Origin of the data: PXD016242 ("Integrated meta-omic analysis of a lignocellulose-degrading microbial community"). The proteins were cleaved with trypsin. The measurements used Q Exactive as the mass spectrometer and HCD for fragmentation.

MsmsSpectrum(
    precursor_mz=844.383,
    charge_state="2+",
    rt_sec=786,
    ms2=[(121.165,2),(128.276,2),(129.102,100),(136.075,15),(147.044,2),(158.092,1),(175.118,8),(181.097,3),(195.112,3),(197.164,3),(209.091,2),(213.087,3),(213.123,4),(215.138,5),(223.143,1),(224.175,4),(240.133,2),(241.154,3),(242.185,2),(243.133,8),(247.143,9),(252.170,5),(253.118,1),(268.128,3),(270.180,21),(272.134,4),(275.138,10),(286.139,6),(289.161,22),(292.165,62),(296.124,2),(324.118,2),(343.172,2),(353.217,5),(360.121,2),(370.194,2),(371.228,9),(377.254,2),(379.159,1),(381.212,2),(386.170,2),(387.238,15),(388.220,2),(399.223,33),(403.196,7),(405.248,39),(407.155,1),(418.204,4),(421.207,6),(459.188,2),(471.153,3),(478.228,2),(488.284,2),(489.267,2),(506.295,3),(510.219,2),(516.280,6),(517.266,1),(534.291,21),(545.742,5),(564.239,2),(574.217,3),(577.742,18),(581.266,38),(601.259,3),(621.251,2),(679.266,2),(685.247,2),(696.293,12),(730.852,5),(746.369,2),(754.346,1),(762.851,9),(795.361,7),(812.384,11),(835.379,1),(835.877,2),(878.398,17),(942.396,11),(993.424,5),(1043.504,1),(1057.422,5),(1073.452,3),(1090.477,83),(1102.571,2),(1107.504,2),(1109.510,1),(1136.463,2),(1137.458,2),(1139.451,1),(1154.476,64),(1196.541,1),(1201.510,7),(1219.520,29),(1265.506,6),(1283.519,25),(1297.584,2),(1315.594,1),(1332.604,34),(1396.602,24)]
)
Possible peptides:
* YKIEPDM(ox)VDYENR (99%)
Modifications: oxidation on M7; Calculated monoisotopic mass: 1686.7559 Da; Share of listed intensity explained: 71%; Bonds covered: 12 of 12; Order not fixed by the main ion series: none
Labelled peaks: 136.08 is immonium Y, 158.09 is y1-NH3, 175.12 is y1, 213.09 is internal PD, 215.14 is internal IE-CO, 242.19 is internal KI, 243.13 is internal IE, 272.13 is y2-NH3, 275.14 is b2-NH3, 289.16 is y2, 292.17 is b2, 353.22 is internal KIE-H2O, 360.12 is internal PDM(ox), 371.23 is internal KIE, 377.25 is a3, 387.24 is b3-H2O, 388.22 is b3-NH3, 405.25 is b3, 407.16 is internal YEN, 418.20 is y3, 459.19 is internal PDM(ox)V, 506.30 is a4, 516.28 is b4-H2O, 517.27 is b4-NH3, 534.29 is b4, 545.74 is b9-NH3²⁺, 564.24 is y4-NH3, 574.22 is internal PDM(ox)VD, 577.74 is y9²⁺, 581.27 is y4, 679.27 is y5-NH3, 696.29 is y5, 730.85 is y12-CH4SO²⁺, 746.37 is b6, 762.85 is y12²⁺, 795.36 is y6, 812.38 is parent-CH4SO²⁺, 835.38 is parent-H2O²⁺, 835.88 is parent-NH3²⁺, 878.40 is y7-CH4SO, 942.40 is y7, 993.42 is y8-CH4SO, 1043.50 is b9-CH4SO, 1057.42 is y8, 1090.48 is b9-NH3, 1107.50 is b9, 1136.46 is y9-H2O, 1137.46 is y9-NH3, 1154.48 is y9, 1219.52 is y10-CH4SO, 1265.51 is y10-H2O, 1283.52 is y10, 1332.60 is y11-CH4SO, 1396.60 is y11